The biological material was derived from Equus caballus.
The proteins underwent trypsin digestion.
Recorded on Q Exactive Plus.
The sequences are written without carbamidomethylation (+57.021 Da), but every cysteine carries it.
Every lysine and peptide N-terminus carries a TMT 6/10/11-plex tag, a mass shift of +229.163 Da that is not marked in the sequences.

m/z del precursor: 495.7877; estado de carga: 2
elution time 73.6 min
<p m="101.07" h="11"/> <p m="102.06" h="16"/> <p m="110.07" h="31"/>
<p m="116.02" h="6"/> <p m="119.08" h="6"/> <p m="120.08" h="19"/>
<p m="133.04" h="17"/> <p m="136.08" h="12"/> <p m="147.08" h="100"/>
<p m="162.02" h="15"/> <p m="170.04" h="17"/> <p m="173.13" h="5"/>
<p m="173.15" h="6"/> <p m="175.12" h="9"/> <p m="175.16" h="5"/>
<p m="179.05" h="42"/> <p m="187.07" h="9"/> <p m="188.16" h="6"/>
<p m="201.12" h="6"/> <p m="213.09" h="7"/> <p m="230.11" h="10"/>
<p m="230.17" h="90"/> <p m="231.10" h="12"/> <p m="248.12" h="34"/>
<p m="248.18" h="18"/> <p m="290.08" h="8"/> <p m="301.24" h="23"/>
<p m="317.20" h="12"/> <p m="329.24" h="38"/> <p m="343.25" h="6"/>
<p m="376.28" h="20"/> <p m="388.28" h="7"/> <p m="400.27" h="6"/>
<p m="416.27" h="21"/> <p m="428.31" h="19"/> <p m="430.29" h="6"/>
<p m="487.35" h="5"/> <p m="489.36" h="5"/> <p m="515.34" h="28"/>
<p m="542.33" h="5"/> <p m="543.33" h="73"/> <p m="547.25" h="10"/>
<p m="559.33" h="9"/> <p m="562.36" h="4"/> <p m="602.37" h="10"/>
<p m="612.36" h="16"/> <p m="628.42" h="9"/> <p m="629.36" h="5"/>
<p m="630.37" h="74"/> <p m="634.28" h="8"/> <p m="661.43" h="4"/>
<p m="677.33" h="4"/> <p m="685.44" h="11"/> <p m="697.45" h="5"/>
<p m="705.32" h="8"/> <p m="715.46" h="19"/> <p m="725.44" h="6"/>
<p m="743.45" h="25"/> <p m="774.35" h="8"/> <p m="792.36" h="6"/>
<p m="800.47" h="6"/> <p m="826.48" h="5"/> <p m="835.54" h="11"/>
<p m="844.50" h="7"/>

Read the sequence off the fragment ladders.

For precursor m/z 495.7877 and charge 2+: neutral mass 989.561 Da.

b series from the N-terminal end, starting value H+ (1.007):
b1 329.24: +328.23 = V with the terminal +229.16
b2 428.31: +99.07 = V
b3 515.34: +87.03 = S
b4 602.37: +87.03 = S
b5 715.46: +113.09 = L/I
b6 844.50: +129.04 = E
From the last b ion to the whole peptide (MH+ - H2O): 128.06 = Q

The peptide matched here is VVSSIEQ; its mass is calculated as 989.560 Da. The masses do not tell L from I, so that choice is not read from the ladders.

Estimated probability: 95%
Fragment ions: 101.07: Q immonium, 102.06: E immonium, 147.08: y1, 230.17: whole tag, 301.24: a1, 329.24: b1, 428.31: b2, 515.34: b3, 602.37: b4, 697.45: b5-H2O, 715.46: b5, 826.48: b6-H2O, 844.50: b6